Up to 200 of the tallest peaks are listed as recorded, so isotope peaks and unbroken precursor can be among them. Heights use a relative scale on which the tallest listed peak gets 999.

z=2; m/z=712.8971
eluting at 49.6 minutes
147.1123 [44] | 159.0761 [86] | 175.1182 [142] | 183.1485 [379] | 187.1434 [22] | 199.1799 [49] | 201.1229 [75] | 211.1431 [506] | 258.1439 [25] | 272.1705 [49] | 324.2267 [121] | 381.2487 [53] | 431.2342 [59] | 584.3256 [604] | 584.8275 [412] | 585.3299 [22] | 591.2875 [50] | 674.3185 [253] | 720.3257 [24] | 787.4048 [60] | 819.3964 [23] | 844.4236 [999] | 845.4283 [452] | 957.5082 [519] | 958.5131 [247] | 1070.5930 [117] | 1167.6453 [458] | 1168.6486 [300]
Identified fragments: 175.1182 = y(1), 431.2342 = y(5), 674.3185 = y(7), 787.4048 = y(8), 844.4236 = y(9), 957.5082 = y(10), 1070.5930 = y(11), 1167.6453 = y(12), 584.3256 = y(12)++, 159.0761 = b(2), 258.1439 = b(3), 183.1485 = internal PL-CO, 211.1431 = internal PL, 324.2267 = internal PLI, 381.2487 = internal PLIG, 584.8275 = y(12)++ isotope, 585.3299 = y(12)++ 2nd isotope, 845.4283 = y(9) isotope, 958.5131 = y(10) isotope, 1168.6486 = y(12) isotope
Top candidate: TGVPLIGINEGAGAR, probability 0.99
Theoretical neutral mass: 1423.7783 Da
Mass error: +0.9 ppm
Explained intensity: 95%
Bonds covered: 9 of 14
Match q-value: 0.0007
Measured neutral mass: 1423.780 Da
Order taken from the database: T1-G2, N9-E10, G11-A14

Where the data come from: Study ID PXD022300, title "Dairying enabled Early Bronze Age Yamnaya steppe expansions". Sample conditions: organism: Homo sapiens; material: dental calculus (ancient). The digestion used trypsin. The spectra were recorded on Q Exactive HF.